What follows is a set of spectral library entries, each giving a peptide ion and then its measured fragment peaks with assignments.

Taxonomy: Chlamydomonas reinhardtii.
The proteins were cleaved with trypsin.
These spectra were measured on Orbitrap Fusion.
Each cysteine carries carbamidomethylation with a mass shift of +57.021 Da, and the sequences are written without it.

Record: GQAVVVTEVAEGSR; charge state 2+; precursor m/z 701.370
143.117 4 internal AV-CO
169.060 13 b2-NH3
171.113 5 internal AV
175.118 5 y1
186.087 58 b2
199.143 4 internal VV
212.101 3
257.123 75 b3
270.180 6 internal AVV
285.155 5
311.170 11
319.173 19 y3
328.195 11 a4
339.167 4 b4-NH3
353.157 4
356.192 30 b4
410.238 15
427.260 4
448.216 9 y4
455.260 15 b5
519.250 14 y5
618.322 20 y6
636.249 3
643.759 3
707.525 3
747.360 11 y7
848.408 57 y8
947.474 77 y9
1046.542 100 y10
1145.612 21 y11
1216.645 24 y12
Confidence in the match: confident

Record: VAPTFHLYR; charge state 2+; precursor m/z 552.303
84.081 8
86.097 32 L/I immonium
87.045 100
89.060 37
91.143 8
97.065 13
101.060 10
101.071 28
110.072 9 H immonium
113.060 14
120.081 11 F immonium
123.081 9
131.070 34
131.736 9
133.086 53
136.075 9 Y immonium
143.118 33 a2
147.113 11
158.093 8 y1-NH3
167.055 9
167.068 8
171.113 27 b2
175.096 28
177.113 10
199.108 13 internal PT
219.122 12
294.666 14 y4(2+)
299.061 26
368.203 14 y5(2+)
451.267 30 y3
467.250 60 y7(2+)
588.323 41 y4
735.386 31 y5
836.439 29 y6
933.491 43 y7
Confidence in the match: confident